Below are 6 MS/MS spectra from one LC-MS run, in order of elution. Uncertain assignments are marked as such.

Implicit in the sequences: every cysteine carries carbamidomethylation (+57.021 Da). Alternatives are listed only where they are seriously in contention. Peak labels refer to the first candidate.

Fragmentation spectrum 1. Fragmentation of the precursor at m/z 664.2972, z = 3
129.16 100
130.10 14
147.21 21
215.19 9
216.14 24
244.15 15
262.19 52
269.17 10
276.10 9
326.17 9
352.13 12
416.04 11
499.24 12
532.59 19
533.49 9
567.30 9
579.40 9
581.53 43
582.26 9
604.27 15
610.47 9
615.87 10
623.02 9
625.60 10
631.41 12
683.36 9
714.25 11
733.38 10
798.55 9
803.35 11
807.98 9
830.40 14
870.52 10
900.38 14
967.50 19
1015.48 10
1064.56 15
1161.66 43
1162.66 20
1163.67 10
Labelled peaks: 147.21 -> y1, 262.19 -> y2, 604.27 -> y5, 733.38 -> y6, 870.52 -> y7, 967.50 -> y8, 1064.56 -> y9, 1161.66 -> y10, 581.53 -> y10 2+, 216.14 -> b2, 683.36 -> b6, 830.40 -> b7, 807.98 -> b14 2+, 615.87 -> b16 3+, 129.16 -> y1-H2O, 244.15 -> y2-H2O, 532.59 -> y14 3+ or y9 2+, 1162.66 -> y10 isotope
Ranked matches:
1. SKT(+79.97)SAQM(+15.99)PPPHENIDDK (50%)
2. SKTS(+79.97)AQM(+15.99)PPPHENIDDK (45%)

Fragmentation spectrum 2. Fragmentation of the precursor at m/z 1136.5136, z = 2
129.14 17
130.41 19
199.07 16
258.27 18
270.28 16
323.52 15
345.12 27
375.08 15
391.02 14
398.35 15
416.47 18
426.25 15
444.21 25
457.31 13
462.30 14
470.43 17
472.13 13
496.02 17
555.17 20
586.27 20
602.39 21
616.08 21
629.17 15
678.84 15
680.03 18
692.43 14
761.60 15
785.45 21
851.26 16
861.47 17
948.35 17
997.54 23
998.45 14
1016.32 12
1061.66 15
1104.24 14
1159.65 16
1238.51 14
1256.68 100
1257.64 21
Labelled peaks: 375.08 -> y3, 472.13 -> y4, 586.27 -> y5, 861.47 -> y8, 1159.65 -> y11, 1256.68 -> y12, 629.17 -> y12 2+, 462.30 -> b5, 1016.32 -> b10, 129.14 -> y1-H2O, 258.27 -> b3-H2O, 345.12 -> b4-H2O, 444.21 -> b5-H2O, 1257.64 -> y12 isotope
Ranked matches:
1. SSTSVQS(+79.97)SATPPSNTSSNPDIK (30%)
2. SSTSVQSS(+79.97)ATPPSNTSSNPDIK (30%)
3. SSTSVQSSAT(+79.97)PPSNTSSNPDIK (15%)
4. SSTS(+79.97)VQSSATPPSNTSSNPDIK (5%)

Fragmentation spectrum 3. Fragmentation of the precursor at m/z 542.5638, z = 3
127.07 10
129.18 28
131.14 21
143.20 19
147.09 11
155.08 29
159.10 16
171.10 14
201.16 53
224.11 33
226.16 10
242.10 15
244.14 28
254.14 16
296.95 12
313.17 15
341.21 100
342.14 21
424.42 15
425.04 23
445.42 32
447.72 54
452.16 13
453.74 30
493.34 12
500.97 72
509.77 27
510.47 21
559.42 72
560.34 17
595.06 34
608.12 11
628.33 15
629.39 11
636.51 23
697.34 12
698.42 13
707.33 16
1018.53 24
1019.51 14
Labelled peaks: 147.09 -> y1, 244.14 -> y2, 341.21 -> y3, 296.95 -> y5 2+, 707.33 -> y6, 608.12 -> y10 2+, 159.10 -> b2, 129.18 -> y1-H2O, 226.16 -> y2-H2O, 445.42 -> y8-H3PO4 2+, 1018.53 -> y9-H3PO4, 595.06 -> y11-H3PO4 2+, 242.10 -> b3-H3PO4, 313.17 -> b4-H3PO4, 131.14 -> a2, 1019.51 -> y9-H3PO4 isotope
Ranked matches:
1. AST(+79.97)AVES(+79.97)LDNHPPK (65%)
2. AS(+79.97)TAVES(+79.97)LDNHPPK (35%)

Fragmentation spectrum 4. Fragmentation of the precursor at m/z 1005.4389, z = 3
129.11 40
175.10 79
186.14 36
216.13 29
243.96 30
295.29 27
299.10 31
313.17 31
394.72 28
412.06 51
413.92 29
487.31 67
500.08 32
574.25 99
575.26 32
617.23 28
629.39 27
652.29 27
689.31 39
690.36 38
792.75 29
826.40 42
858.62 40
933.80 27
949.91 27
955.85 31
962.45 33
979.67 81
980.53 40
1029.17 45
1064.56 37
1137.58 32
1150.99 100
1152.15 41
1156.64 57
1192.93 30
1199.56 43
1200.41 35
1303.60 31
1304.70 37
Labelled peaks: 175.10 -> y1, 487.31 -> y4, 243.96 -> y4 2+, 574.25 -> y5, 689.31 -> y6, 826.40 -> y7, 413.92 -> y7 2+, 1156.64 -> y10, 1303.60 -> y11, 652.29 -> y11 2+, 629.39 -> y16 3+, 1199.56 -> y22 2+, 617.23 -> b6, 858.62 -> y15-H3PO4 2+, 933.80 -> y16-H2O 2+, 1064.56 -> y20-H3PO4 2+, 299.10 -> b3-H2O, 575.26 -> y5 isotope
Ranked matches:
1. TSQSNVGDAVGNADS(+79.97)VEFNSEHDSPSKR (98%)

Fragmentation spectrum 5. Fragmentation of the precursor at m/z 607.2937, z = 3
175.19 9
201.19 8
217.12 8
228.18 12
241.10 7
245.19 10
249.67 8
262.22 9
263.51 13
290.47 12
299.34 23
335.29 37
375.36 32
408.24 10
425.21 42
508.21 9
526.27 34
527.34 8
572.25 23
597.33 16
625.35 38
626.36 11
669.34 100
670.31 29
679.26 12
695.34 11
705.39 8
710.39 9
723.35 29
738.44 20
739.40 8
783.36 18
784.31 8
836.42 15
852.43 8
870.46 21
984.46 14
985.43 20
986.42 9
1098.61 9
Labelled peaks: 175.19 -> y1, 425.21 -> y3, 572.25 -> y4, 669.34 -> y5, 335.29 -> y5 2+, 783.36 -> y6, 870.46 -> y7, 984.46 -> y8, 228.18 -> b2, 723.35 -> b6, 836.42 -> b7, 245.19 -> y2-NH3, 408.24 -> y3-NH3, 526.27 -> b5-H3PO4, 705.39 -> b6-H2O, 738.44 -> b7-H3PO4, 695.34 -> a6, 262.22 -> y2 or b4 2+, 670.31 -> y5 isotope, 739.40 -> b7-H3PO4 isotope, 784.31 -> y6 isotope
Ranked matches:
1. RAQS(+79.97)TVLNSNPFYSR (85%)
2. RAQST(+79.97)VLNSNPFYSR (15%)

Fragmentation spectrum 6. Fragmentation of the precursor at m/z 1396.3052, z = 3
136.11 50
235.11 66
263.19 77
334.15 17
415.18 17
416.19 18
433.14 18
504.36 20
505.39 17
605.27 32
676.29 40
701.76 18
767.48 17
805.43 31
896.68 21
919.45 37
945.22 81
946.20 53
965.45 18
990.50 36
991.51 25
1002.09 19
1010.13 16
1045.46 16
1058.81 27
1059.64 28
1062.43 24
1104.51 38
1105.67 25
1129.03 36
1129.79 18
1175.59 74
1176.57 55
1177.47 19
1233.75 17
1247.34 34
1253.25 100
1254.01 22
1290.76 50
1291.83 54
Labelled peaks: 433.14 -> y4, 504.36 -> y5, 605.27 -> y6, 676.29 -> y7, 805.43 -> y8, 919.45 -> y9, 990.50 -> y10, 1104.51 -> y11, 1175.59 -> y12, 1290.76 -> y13, 1253.25 -> y34 3+, 263.19 -> b2, 334.15 -> b3, 415.18 -> y4-H2O, 416.19 -> y4-NH3, 235.11 -> a2, 136.11 -> Y immonium, 991.51 -> y10 isotope, 1176.57 -> y12 isotope
Ranked matches:
1. VYAPPGYEQYARPQDELEDLNAS(+79.97)PLDANANEATAGSNR (85%)

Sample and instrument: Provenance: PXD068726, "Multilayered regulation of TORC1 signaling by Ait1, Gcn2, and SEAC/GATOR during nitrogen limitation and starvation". The sample under study is from Saccharomyces cerevisiae. Digestion: trypsin. The instrument was Orbitrap Fusion Lumos. MS2 resolution: low (0.5 m/z tolerance).